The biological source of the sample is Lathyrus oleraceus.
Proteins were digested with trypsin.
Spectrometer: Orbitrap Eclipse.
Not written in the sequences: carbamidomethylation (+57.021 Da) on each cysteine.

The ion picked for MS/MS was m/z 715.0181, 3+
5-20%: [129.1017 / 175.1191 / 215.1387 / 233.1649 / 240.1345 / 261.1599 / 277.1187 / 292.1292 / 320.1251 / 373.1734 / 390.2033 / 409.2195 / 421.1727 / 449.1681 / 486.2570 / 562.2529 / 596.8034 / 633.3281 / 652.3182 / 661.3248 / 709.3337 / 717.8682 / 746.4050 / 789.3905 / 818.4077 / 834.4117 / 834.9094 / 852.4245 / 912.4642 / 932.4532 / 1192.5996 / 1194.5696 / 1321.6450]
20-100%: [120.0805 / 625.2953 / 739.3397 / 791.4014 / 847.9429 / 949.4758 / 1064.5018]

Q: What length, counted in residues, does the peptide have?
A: The peptide has 18 residues.

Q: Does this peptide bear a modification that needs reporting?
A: Yes. On the peptide: deamidation on N1.

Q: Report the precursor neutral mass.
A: A neutral mass of 2142.032 Da follows from (m/z − 1.00728) × 3.

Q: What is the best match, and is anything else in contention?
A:
1) N[+0.9840]GFELFLEKDPLNSEAYR, probability 0.95

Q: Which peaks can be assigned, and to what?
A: 175.12 = y1 +R | 409.22 = y3 +AY | 625.30 = y5 +SE | 739.34 = y6 +N | 852.42 = y7 +L | 949.48 = y8 +P | 1064.50 = y9 +D | 1192.60 = y10 +K | 596.80 = y10^2+ | 1321.65 = y11 +E | 661.32 = y11^2+ | 717.87 = y12^2+ +L | 791.40 = y13^2+ +F | 847.94 = y14^2+ +L | 912.46 = y15^2+ +E | 320.13 = b3 +N[+0.9840]GF | 449.17 = b4 +E | 562.25 = b5 +L | 1194.57 = b10 | 834.41 = y7-18 | 932.45 = y8-17 | 652.32 = y11-18^2+ | 292.13 = a3 | 421.17 = a4 | 233.16 = internal LF-28 | 261.16 = internal LF | 277.12 = internal FE | 373.17 = internal EKD | 390.20 = internal FEL | 486.26 = internal LEKD | 120.08 = immonium F

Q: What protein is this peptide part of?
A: Protein SLOW GREEN 1, chloroplastic (KIW84_061846, A0A9D5A7H0, Pisum sativum), residues 214 to 231.